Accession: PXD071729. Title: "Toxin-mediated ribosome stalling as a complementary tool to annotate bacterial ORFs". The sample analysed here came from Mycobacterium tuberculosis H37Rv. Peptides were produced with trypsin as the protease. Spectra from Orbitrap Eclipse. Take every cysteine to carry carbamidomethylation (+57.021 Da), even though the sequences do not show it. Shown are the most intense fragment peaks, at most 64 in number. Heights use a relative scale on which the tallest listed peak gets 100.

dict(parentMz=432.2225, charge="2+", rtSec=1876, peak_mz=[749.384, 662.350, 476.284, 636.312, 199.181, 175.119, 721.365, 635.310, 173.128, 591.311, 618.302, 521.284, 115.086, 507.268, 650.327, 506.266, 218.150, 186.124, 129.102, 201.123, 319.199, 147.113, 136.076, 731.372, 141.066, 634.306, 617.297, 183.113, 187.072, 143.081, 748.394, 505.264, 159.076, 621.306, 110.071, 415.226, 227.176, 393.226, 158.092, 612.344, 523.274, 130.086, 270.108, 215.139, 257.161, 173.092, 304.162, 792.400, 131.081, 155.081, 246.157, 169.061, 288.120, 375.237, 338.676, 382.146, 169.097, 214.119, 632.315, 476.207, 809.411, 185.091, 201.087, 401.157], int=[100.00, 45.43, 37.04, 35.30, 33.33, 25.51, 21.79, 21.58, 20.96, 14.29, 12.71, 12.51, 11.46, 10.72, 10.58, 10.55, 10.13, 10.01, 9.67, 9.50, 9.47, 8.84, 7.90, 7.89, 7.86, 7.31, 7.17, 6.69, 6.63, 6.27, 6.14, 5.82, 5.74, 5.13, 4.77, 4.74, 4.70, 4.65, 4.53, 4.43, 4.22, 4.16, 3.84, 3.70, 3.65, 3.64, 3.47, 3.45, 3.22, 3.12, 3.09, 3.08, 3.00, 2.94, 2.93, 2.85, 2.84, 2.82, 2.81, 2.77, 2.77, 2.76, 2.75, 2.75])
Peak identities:
| m/z | ion |
|---|---|
| 115.086 | a2 |
| 143.081 | b2 |
| 158.092 | y1-NH3 |
| 175.119 | y1 |
| 186.124 | a3 |
| 214.119 | b3 |
| 246.157 | y2 |
| 393.226 | y3 |
| 521.284 | y4 |
| 632.315 | y5-H2O |
| 650.327 | y5 |
| 721.365 | y6 |
| 792.400 | y7 |
Interpretation: AAAEQFAR
Match confidence: 99%
Elemental formula: C37H58N12O12 | Share of listed intensity explained: 18% | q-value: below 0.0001 | From protein: tRNA(Ile)-lysidine synthase (tilS, P9WG53) | Position in protein: 12-19 | Organism: Mycobacterium tuberculosis